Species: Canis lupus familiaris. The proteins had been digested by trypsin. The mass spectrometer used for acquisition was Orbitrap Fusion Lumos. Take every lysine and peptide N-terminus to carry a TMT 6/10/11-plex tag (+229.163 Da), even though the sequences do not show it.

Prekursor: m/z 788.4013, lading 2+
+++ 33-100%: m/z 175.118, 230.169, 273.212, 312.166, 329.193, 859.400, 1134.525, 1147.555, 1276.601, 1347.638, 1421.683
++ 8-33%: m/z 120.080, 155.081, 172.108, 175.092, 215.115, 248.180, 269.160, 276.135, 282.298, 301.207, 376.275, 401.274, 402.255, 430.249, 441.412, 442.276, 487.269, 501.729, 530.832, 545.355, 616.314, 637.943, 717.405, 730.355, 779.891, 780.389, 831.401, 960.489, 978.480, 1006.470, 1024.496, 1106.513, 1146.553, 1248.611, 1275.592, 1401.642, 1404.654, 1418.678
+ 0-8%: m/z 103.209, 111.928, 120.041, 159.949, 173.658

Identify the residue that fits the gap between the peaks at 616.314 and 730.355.
The peaks are 114.041 apart, matching asparagine (N) with residue mass 114.043.

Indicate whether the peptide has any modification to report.
No, none to report.

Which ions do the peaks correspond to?
175.118: y1, 329.193: y3, 442.276: y4, 717.405: y6, 960.489: y8, 1146.553: y10, 1275.592: y11, 301.207: b1, 430.249: b2, 487.269: b3, 616.314: b4, 730.355: b5, 859.400: b6, 1006.470: b7, 1134.525: b8, 215.115: y2-NH3, 312.166: y3-NH3, 273.212: a1, 402.255: a2, 831.401: a6, 779.891: parent-NH3^2, 155.081: internal PG, 276.135: internal FQ, 120.080: immonium F, 230.169: intact tag

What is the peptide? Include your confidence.
  AEGENEFQIPGR: almost certain, 99%

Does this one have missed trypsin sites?
Zero.

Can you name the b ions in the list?
b1, b2, b3, b4, b5, b6, b7 and b8.

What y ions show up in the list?
y1, y3, y4, y6, y8, y10 and y11.

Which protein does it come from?
Spartin (SPART, A0A8C0S5V0), residues 420 to 431.